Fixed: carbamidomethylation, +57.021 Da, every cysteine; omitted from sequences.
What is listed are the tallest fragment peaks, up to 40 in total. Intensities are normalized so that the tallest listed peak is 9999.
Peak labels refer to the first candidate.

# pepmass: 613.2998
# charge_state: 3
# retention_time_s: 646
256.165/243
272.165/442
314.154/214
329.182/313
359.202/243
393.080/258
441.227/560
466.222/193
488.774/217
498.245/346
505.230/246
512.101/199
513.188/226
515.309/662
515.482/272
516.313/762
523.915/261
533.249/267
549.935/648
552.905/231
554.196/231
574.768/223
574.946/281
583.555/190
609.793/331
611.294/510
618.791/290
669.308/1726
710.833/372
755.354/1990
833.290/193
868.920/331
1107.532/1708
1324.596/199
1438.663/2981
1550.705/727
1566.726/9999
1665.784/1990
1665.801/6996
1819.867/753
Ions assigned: [(515.309, "y4"), (441.227, "y8 2+"), (1107.532, "y10 +PE"), (618.791, "y11 2+ +E"), (669.308, "y12 2+ +T"), (1438.663, "y13 +T"), (755.354, "y14 2+ +A"), (1566.726, "y15 +G"), (1665.801, "y16 +V"), (868.920, "y17 2+ +A"), (272.165, "b3 +TAV"), (329.182, "b4 +G"), (710.833, "b15 2+"), (609.793, "y11-H2O 2+")]
Sequences that fit:
* TAVGATTEPEHGGDPSRR, secure, 99%
Molecular formula: C74H120N26O29
Monoisotopic mass: 1836.8715 Da
Intensity explained: 74%
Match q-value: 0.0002
Protein match: Ubiquinol-cytochrome c reductase iron-sulfur subunit (CCNA_00505, A0A0H3C5K1)
Position in protein: 4-21
Residues the ladder does not order: P9-E10, H11-D14, S16-R18

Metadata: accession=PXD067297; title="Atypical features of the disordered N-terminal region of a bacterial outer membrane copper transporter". This sample is of Caulobacter vibrioides NA1000 origin. Experimental condition: strain: NA1000; medium: PYE. Proteolysis was carried out with trypsin. The mass spectrometer used for acquisition was timsTOF Pro.